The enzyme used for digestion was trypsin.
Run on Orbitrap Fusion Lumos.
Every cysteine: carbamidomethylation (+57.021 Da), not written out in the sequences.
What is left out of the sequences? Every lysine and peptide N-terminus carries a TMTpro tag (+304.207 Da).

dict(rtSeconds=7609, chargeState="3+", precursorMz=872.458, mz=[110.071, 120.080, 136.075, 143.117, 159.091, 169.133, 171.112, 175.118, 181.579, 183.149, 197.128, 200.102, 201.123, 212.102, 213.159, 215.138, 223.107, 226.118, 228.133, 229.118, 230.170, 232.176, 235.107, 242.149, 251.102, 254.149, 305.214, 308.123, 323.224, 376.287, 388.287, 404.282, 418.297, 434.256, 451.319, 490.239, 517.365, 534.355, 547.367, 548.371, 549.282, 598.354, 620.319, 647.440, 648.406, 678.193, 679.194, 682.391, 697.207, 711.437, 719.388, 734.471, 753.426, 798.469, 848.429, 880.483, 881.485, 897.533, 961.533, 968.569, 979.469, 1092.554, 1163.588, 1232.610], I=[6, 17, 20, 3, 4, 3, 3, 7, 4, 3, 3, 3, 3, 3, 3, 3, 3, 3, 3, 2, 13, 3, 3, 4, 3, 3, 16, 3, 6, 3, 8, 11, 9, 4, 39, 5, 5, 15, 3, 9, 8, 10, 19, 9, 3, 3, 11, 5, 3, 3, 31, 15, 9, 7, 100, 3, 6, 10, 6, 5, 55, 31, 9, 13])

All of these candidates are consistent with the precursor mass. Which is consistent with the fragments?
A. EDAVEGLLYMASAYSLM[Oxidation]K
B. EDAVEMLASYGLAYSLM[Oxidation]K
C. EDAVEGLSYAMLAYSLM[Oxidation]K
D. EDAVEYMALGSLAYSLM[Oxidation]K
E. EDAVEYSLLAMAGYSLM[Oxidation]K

Choice B, EDAVEMLASYGLAYSLM[Oxidation]K. How many b and y ions match? 10 for A, 13 for B, 10 for C, 10 for D and 10 for E.

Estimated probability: 0.99
Peak identities: [(451.32, "y1 +K"), (598.35, "y2 +M[Oxidation]"), (711.44, "y3 +L"), (798.47, "y4 +S"), (961.53, "y5 +Y"), (434.26, "b1 +E"), (549.28, "b2 +D"), (620.32, "b3 +A"), (719.39, "b4 +V"), (848.43, "b5 +E"), (979.47, "b6 +M"), (1092.55, "b7 +L"), (1163.59, "b8 +A"), (534.36, "y2-CH4SO"), (647.44, "y3-CH4SO"), (734.47, "y4-CH4SO"), (897.53, "y5-CH4SO"), (968.57, "y6-CH4SO"), (1232.61, "b9-H2O"), (143.12, "internal AV-CO"), (171.11, "internal AV"), (201.12, "internal SL"), (223.11, "internal SY-CO"), (229.12, "internal VE"), (235.11, "internal AY"), (242.15, "internal GLA"), (251.10, "internal SY"), (308.12, "internal SYG"), (136.08, "imm Y"), (305.21, "intact tag")]